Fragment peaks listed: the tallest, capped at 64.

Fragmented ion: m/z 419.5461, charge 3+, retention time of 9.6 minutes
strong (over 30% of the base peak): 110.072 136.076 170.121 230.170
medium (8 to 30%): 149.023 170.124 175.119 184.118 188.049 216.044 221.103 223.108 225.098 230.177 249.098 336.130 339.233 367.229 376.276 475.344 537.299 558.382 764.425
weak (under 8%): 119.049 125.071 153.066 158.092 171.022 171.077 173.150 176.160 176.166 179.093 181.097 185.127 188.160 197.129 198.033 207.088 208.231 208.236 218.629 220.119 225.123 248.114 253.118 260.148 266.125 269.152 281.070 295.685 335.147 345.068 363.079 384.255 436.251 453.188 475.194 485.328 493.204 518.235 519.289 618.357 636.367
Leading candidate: [TMT6plex]-HS[Dehydrated]TVQHSYS [85%]
Molecular formula: C52[13C]4H82N15[15N]O17
Monoisotopic mass: 1255.6148 Da
Share of listed intensity explained: 45%
Precursor neutral mass: 1255.616 Da
Order not shown by the fragments: H6-S9
Assignments:
110.072 → imm H
136.076 → imm Y
184.118 → b1^2
218.629 → b2^2
230.170 → tag ion
260.148 → b3-18^2
269.152 → b3^2
339.233 → a1
367.229 → b1
436.251 → b2
475.194 → y4-18
493.204 → y4
519.289 → b3-18
537.299 → b3
618.357 → b4-18
636.367 → b4
764.425 → b5

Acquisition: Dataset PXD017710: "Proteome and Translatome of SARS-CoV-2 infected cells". The biological material was derived from Homo sapiens. Recorded for this sample: run type: fraction series; material: cells; fraction: 7. The protease used was trypsin. Spectra from Q Exactive HF, fragmentation method HCD.